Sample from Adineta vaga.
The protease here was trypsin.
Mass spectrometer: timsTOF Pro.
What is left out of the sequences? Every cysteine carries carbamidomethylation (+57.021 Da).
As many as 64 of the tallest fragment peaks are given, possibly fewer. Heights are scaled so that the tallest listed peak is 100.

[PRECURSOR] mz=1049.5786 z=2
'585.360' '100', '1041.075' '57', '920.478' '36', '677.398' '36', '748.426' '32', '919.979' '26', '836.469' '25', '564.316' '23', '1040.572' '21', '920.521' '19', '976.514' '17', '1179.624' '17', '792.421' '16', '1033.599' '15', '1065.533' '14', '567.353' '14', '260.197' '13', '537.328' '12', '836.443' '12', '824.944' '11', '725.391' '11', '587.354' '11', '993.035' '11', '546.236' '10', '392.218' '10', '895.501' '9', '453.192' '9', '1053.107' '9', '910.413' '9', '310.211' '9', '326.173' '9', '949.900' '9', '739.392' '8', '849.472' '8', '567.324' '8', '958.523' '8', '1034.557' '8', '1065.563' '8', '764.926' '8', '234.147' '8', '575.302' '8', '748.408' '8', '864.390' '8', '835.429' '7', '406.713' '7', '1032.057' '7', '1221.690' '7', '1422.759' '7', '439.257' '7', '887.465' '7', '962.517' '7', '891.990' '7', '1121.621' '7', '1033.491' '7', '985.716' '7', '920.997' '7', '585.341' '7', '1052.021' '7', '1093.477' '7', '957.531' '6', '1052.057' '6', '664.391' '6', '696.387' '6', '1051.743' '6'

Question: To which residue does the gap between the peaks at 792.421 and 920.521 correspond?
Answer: The residue mass of lysine (K) is 128.095, which matches the gap of 128.100.

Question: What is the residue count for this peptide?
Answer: Number of residues: 18.

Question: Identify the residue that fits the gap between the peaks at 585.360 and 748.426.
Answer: Difference 163.066, in line with tyrosine (Y) (residue mass 163.063).

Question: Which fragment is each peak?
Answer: 260.197: y2+ | 326.173: int PLD | 439.257: int PLDL | 567.353: y5-H2O+ | 585.360: y5+ | 748.426: y6+ | 792.421: b7+ | 849.472: y7+ | 919.979: b16++ | 920.478: b16++ 13C | 920.521: b8+ | 957.531: y16++ | 976.514: b17++ | 993.035: y17++ | 1033.599: b9+ | 1040.572: precursor-H2O++ | 1041.075: precursor-NH3++ | 1065.533: y9+

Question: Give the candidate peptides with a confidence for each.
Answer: IALDHLEKISETYPLDLK
Confidence in the match: 99%

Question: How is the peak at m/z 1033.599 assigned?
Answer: The m/z 1033.599 peak is b9+, meaning the first 9 residues (IALDHLEKI), charge 1+.

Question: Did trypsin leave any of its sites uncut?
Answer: missed=1; after K8.

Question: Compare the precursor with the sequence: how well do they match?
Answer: The calculated value is m/z 1049.5752, and the resulting error is +3.3 ppm.